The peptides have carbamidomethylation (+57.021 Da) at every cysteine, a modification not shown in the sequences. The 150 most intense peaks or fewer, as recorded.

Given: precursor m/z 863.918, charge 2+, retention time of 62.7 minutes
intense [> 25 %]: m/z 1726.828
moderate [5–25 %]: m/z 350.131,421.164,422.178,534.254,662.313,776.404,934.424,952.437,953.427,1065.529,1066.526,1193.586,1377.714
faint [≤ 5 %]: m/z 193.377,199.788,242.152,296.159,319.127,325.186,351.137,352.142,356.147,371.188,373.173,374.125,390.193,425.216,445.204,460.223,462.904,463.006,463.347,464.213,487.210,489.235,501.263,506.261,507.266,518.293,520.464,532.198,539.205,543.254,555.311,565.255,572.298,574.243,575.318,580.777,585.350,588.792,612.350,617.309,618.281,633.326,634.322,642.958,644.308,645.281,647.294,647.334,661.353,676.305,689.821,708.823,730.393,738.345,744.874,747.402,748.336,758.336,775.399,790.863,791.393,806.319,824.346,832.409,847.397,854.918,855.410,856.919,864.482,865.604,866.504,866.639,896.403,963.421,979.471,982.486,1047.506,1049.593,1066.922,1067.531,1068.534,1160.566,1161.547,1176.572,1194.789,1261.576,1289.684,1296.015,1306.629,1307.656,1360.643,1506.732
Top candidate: GYEALQLGFDDKNEK
Confidence in the match: very high
Modified residues: none | Formula: C76H115N19O27 | Calculated monoisotopic mass: 1725.8210 Da | Matched intensity: 67% | Bond coverage: 12 of 14 | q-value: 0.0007 | Protein match: Large ribosomal subunit protein uL3 (rplC, A5FMY1) | Position in protein: 44-58 | Protein's organism: Flavobacterium johnsoniae | Precursor neutral mass: 1725.821 Da | Peptide ends: one end was not made by the enzyme | Residues the ladder does not order: G1-Y2, N13-E14
Matched peaks:
ion	m/z
y3	390.19
y4	518.29
y5	633.33
y6	748.34
y8	952.44
y9	1065.53
y10	1193.59
y12	1377.71
y13	1506.73
b3	350.13
b4	421.16
b5	534.25
b6	662.31
b7	775.40
b8	832.41
b9	979.47
b14²⁺	790.86
y3-NH3	373.17
y4-NH3	501.26
y8-H2O	934.42
y9-H2O	1047.51
y10-NH3	1176.57
y10-NH3²⁺	588.79
y13-H2O²⁺	744.87
b6-H2O	644.31
b6-NH3	645.28
a5	506.26
a6	634.32
a7	747.40
p-H2O²⁺	854.92
p-NH3²⁺	855.41
p	1726.83
int(DKNE)	487.21
y9 isotope	1066.53
y9 2nd isotope	1067.53

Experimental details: Sampled organism(s): Flavobacterium johnsoniae. Experimental condition: medium: CYE medium. Cleaved with trypsin. MS used: timsTOF Pro.